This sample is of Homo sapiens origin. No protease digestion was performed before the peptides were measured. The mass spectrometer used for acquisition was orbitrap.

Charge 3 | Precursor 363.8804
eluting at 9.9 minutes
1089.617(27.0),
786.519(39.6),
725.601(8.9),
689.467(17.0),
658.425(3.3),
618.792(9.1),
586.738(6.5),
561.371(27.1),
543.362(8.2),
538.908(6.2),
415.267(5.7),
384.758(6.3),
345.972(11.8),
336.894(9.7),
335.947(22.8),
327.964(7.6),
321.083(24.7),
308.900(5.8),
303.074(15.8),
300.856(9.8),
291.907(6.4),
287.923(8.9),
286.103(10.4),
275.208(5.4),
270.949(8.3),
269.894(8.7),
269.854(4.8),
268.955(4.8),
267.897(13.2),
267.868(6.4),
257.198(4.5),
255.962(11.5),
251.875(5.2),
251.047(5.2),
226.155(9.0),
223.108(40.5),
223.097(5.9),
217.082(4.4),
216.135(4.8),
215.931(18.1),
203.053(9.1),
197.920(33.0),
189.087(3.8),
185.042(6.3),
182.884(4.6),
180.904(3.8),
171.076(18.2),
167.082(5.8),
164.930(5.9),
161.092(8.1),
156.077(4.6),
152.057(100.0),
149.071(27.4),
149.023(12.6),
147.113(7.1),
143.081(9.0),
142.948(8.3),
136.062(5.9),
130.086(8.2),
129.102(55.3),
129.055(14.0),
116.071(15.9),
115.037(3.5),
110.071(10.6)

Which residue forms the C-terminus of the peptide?
Residue: lysine (K).

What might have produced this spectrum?
STDPKASKKK
Reliability: 99%

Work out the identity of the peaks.
m/z 129.10: y1-H2O
m/z 130.09: y1-NH3
m/z 147.11: y1
m/z 161.09: a2
m/z 171.08: b2-H2O
m/z 189.09: b2
m/z 257.20: y2-H2O
m/z 275.21: y2
m/z 286.10: b3-H2O
m/z 384.76: y7-H2O(2+)
m/z 543.36: y5-H2O
m/z 561.37: y5
m/z 689.47: y6
m/z 786.52: y7

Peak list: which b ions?
b2.

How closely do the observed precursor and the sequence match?
The theoretical m/z is 363.8803, which gives an error of +0.4 ppm.